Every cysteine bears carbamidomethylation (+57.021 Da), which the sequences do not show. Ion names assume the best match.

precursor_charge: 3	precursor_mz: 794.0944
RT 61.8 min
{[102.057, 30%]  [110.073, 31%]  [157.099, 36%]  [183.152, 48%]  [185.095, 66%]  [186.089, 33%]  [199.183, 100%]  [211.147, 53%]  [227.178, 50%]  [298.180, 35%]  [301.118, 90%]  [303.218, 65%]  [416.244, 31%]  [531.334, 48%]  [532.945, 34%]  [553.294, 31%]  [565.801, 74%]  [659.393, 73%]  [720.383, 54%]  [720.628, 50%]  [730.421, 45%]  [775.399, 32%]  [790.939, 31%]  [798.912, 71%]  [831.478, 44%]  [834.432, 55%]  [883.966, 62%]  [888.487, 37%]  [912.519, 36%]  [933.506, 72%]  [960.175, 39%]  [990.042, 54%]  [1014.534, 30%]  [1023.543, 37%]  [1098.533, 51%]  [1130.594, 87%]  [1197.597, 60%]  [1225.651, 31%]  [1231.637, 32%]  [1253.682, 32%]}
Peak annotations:
imm H: 110.073
b2: 186.089
b3: 301.118
y5: 553.294
y15++: 790.939
y8: 912.519
y18++: 933.506
y12: 1253.682
Top candidate: ANDVDTAIVDLGGNIFVLGHSPR (confidence 90%)
Formula: C104H166N30O34 | Theoretical neutral mass: 2379.2183 Da | Precursor error: +18.1 ppm | Explained intensity: 18% | Bond coverage: 7 of 22 | Source protein: FAD:protein FMN transferase (CKN69_03475, A0A7Z8D0H8) | Residues: 197-219 | Measured neutral mass: 2379.261 Da

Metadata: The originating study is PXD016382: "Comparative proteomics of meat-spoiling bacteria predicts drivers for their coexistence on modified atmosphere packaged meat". Recorded for this sample: material: bacterial cells; medium: meat simulation medium; time: exponential growth phase. Digestion of the proteins employed trypsin. MS/MS on Q Exactive HF-X, fragmentation by HCD.